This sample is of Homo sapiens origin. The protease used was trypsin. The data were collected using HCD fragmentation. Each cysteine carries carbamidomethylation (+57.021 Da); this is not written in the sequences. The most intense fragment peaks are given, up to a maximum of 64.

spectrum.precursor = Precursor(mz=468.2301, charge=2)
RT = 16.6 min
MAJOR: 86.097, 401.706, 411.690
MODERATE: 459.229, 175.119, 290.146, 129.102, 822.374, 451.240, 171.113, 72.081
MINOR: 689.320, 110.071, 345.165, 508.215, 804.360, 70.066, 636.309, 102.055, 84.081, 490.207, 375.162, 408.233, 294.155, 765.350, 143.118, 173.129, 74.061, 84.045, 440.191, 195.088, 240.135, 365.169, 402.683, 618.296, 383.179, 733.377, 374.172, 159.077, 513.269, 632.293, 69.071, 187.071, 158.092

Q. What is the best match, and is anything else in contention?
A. IGEKW(diox)DR (confidence 90%)

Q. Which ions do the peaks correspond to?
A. 84.045: E-H2O immonium, 84.081: K-NH3 immonium, 86.097: L/I immonium, 102.055: E immonium, 143.118: a2, 158.092: y1-NH3, 159.077: internal-GE-CO, 171.113: b2, 175.119: y1, 187.071: internal-GE, 290.146: y2, 374.172: y5-H2O^2, 383.179: y5^2, 402.683: y6-H2O^2, 411.690: y6^2, 459.229: prec-H2O^2, 490.207: y3-H2O, 508.215: y3, 618.296: y4-H2O, 636.309: y4, 765.350: y5, 804.360: y6-H2O, 822.374: y6

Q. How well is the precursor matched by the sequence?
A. Theoretical m/z = 468.2327, thus error = -5.6 ppm.